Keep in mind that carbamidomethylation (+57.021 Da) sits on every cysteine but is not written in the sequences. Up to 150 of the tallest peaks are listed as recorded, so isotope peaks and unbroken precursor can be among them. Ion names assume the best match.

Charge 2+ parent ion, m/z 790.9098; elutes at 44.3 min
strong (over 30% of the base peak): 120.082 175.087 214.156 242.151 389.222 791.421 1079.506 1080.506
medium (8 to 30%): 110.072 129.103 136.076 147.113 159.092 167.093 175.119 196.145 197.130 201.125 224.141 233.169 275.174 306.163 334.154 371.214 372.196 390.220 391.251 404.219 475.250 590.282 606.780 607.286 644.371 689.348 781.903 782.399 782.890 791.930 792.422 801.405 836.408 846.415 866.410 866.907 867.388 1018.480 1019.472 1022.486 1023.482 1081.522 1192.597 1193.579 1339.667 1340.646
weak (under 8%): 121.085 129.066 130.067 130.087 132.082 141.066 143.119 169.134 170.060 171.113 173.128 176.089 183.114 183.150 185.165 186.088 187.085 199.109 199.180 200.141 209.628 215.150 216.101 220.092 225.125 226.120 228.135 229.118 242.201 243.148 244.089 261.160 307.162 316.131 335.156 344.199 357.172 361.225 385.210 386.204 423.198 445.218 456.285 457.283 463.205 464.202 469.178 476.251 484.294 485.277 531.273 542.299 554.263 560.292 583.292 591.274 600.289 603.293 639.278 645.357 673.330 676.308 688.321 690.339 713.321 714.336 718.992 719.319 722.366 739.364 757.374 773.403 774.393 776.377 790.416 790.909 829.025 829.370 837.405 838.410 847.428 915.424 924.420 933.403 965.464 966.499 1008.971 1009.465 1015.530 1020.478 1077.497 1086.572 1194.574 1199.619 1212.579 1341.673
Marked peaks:
147.113 y1
275.174 y3
404.219 y4
475.250 y5
590.282 y6
689.348 y7
836.408 y8
965.464 y9
1022.486 y10
1079.506 y11
1192.597 y12
1339.667 y13
242.151 b2
389.222 b3
129.103 y1-H2O
130.087 y1-NH3
200.141 y2-H2O
201.125 y2-NH3
386.204 y4-H2O
224.141 b2-H2O
225.125 b2-NH3
371.214 b3-H2O
372.196 b3-NH3
484.294 b4-H2O
485.277 b4-NH3
542.299 b5-NH3
214.156 a2
361.225 a3
781.903 prec-H2O^2
782.399 prec-NH3^2
790.909 prec^2
129.066 internal GA
143.119 internal IG-CO
171.113 internal IG
228.135 internal IGG
261.160 internal LF
120.082 imm F
121.085 imm F iso1
476.251 y5 iso1
837.405 y8 iso1
838.410 y8 iso2
1023.482 y10 iso1
1080.506 y11 iso1
Best candidate: QLFIGGEFVDAEGAK
Estimated confidence: 99%
Formula: C72H109N17O23
Monoisotopic mass: 1579.7882 Da
Mass error: +10.6 ppm
Intensity explained: 47%
Bonds covered: 12 of 14
Source protein: Cytosolic 10-formyltetrahydrofolate dehydrogenase (ALDH1L1, O75891)
Taxon: Homo sapiens
Measured neutral mass: 1579.805 Da
Cleavage: one end was not made by the enzyme
Order taken from the database: Q1-L2, G13-A14

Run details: The origin of the sample is Homo sapiens. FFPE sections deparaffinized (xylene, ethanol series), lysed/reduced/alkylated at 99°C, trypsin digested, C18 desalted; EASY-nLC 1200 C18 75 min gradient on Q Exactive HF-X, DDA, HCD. The protease here was trypsin. Peptide fragmentation: HCD.